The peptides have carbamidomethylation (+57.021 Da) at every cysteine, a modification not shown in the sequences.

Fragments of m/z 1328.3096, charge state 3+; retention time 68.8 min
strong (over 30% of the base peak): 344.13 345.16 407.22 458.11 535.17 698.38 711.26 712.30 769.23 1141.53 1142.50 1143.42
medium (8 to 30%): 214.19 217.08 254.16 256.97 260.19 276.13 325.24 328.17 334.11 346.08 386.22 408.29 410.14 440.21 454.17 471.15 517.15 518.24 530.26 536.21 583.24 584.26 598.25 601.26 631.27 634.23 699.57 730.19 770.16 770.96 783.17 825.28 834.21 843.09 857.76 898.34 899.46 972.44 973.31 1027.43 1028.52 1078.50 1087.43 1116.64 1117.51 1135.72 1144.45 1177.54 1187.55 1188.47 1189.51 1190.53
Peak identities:
- b3, 345.16
- y9, 1141.53
- y3, 407.22
- y5, 698.38
- b7, 711.26
- y4, 535.17
- b4, 458.11
- y6, 769.23
- b2, 217.08
- y6 iso1, 770.16
- y2, 260.19
- y7, 898.34
- y4-NH3, 518.24
- y8, 1027.43
- y3 iso1, 408.29
- b4-H2O, 440.21
- b11, 1187.55
- y5 iso1, 699.57
- y4 iso1, 536.21
Leading candidate: SEQLPGVAEEFLETDAPVFWAQQGLVNEEAYQM(+15.99)LK - good, 90%
Modifications: oxidation on M33
Formula: C179H268N42O59S
Calculated mass: 3981.8983 Da
Precursor error: +2.2 ppm
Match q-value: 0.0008
From protein: Uncharacterized protein YneT (yneT, Q45065)
Location: 81-115
Organism: Bacillus subtilis
Measured neutral mass: 3981.907 Da
Order not shown by the fragments: S1-E2, P5-V7, A8-F11, L12-V26, L34-K35

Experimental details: The sample was taken from Bacillus subtilis subsp. subtilis NCIB 3610 = ATCC 6051 = DSM 10. Conditions of this sample: strain: NCIB 3610; material: pellicle biofilm cells; time: 32 h. Digestion of the proteins employed trypsin. Peptide fragmentation: HCD. The fragment scans are low resolution (about ±0.5 m/z).